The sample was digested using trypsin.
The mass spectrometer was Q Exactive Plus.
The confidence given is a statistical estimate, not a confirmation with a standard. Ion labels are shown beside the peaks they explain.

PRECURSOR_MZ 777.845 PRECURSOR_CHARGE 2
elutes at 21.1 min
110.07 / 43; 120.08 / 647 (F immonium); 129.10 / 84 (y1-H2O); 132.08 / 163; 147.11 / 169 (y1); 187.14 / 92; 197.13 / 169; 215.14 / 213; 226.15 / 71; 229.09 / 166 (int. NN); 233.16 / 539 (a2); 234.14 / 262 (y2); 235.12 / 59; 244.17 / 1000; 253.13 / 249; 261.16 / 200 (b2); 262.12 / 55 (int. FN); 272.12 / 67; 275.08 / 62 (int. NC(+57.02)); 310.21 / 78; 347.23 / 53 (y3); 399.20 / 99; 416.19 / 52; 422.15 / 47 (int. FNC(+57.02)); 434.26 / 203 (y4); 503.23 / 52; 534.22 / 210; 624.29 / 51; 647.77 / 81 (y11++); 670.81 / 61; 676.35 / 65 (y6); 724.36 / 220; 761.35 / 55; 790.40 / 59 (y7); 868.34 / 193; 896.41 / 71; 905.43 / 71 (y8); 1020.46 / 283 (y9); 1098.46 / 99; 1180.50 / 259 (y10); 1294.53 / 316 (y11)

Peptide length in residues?
13 residues.

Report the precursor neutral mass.
In daltons, 1553.675, from (m/z − 1.00728) × 2.

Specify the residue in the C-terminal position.
Lysine (K).

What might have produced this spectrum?
1. LFNC(+57.02)DDNNQSLSK (0.99)

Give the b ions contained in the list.
b2.

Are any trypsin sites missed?
Missed cleavages: none.

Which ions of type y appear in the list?
y1, y2, y3, y4, y6, y7, y8, y9, y10 and y11.

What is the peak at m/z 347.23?
The peak at m/z 347.23 is y3: the last 3 residues (LSK), charge 1+.